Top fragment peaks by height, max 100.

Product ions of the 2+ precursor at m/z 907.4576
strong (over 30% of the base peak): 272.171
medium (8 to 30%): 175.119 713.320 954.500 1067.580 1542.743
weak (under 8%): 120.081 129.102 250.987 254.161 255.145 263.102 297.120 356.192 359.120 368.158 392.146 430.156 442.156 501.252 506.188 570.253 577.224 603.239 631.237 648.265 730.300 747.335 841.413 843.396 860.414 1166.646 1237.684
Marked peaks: 175.119 [y(1)], 272.171 [y(2)], 713.320 [y(6)], 841.413 [y(7)], 954.500 [y(8)], 1067.580 [y(9)], 1166.646 [y(10)], 1237.684 [y(11)], 263.102 [b(2)], 392.146 [b(3)], 506.188 [b(4)], 577.224 [b(5)], 648.265 [b(6)], 747.335 [b(7)], 860.414 [b(8)], 1542.743 [b(14)], 254.161 [y(2)-H2O], 255.145 [y(2)-NH3], 631.237 [b(6)-NH3], 730.300 [b(7)-NH3], 356.192 [internal NAAV], 359.120 [internal DEN], 430.156 [internal DENA], 442.156 [internal PDND], 120.081 [immonium F]
Possible sequences:
#1 FDENAAVIIKPDNDPR (confidence 0.99)
Formula: C79H124N22O27 | Calculated monoisotopic mass: 1812.9006 Da | Error: +0.0 ppm | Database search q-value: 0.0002 | Protein: Large ribosomal subunit protein uL14 (rplN, P9WHD9) | Position in protein: 79-94 | Organism: Mycobacterium tuberculosis | Measured neutral mass: 1812.901 Da | Order not fixed by the main ion series: F1-D2, P11-D14

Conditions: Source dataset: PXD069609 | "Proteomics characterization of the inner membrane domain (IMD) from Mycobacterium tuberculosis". Organism: Mycobacterium tuberculosis TBR27. Recorded for this sample: material: inner membrane domain fraction; medium: Middlebrook 7H9 with OADC. Proteins were proteolysed with trypsin. Instrument of acquisition: Q Exactive.